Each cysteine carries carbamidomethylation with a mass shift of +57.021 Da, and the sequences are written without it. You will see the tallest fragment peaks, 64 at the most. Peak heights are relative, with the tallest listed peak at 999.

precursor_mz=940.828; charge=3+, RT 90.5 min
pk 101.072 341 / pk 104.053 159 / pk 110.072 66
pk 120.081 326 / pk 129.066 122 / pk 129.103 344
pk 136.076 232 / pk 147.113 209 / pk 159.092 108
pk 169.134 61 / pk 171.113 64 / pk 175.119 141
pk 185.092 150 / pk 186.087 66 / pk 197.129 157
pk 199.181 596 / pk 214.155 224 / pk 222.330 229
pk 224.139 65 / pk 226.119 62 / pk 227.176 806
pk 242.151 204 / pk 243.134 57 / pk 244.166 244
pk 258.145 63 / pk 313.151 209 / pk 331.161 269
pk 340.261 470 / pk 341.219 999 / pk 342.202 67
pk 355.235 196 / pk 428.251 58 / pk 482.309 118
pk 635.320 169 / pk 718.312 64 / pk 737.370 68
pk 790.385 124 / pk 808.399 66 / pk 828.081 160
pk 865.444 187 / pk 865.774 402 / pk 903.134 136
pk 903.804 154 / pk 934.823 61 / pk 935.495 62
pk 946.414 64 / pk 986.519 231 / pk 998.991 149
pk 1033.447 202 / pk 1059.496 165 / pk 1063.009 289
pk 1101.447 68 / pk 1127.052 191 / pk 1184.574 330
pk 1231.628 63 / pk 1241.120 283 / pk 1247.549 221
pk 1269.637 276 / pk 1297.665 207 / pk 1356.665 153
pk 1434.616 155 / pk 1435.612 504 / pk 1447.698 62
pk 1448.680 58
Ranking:
- LLLLDKELMETLTSRDEYQTSPPK (high)
Molecular formula: C124H206N30O42S
Theoretical neutral mass: 2819.4627 Da
Explained intensity: 55%
Backbone bonds with an ion: 10 of 23
Protein: Microtubule-actin cross-linking factor 1, isoforms 1/2/3/4/5 (MACF1, Q9UPN3)
Position in protein: 1986-2009
Protein's organism: Homo sapiens
Precursor neutral mass: 2819.462 Da
Order not fixed by the main ion series: E7-T20
Explained peaks:
| m/z | ion |
|---|---|
| 101.072 | imm Q |
| 104.053 | imm M |
| 129.103 | y(1)-H2O |
| 136.076 | imm Y |
| 147.113 | y(1) |
| 171.113 | y(3)++ |
| 185.092 | internal-SP |
| 199.181 | a(2) |
| 227.176 | b(2) |
| 243.134 | internal-EL |
| 244.166 | y(2) |
| 258.145 | internal-KE |
| 340.261 | b(3) |
| 341.219 | y(3) |
| 342.202 | internal-LLD |
| 428.251 | y(4) |
| 865.444 | y(22)+++ |
| 865.774 | y(22)+++ isotope |
| 903.134 | y(23)+++ |
| 934.823 | prec-H2O+++ |
| 1063.009 | y(18)++ |
| 1127.052 | y(19)++ |
| 1184.574 | y(20)++ |
| 1231.628 | b(21)-H2O++ |
| 1241.120 | y(21)++ |
| 1297.665 | y(22)++ |

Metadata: Species: Homo sapiens. Experimental condition: material: kidney tissue; method: LC-MS/MS, Q Exactive HF. Proteins were proteolysed with trypsin. Fragmentation mode: HCD.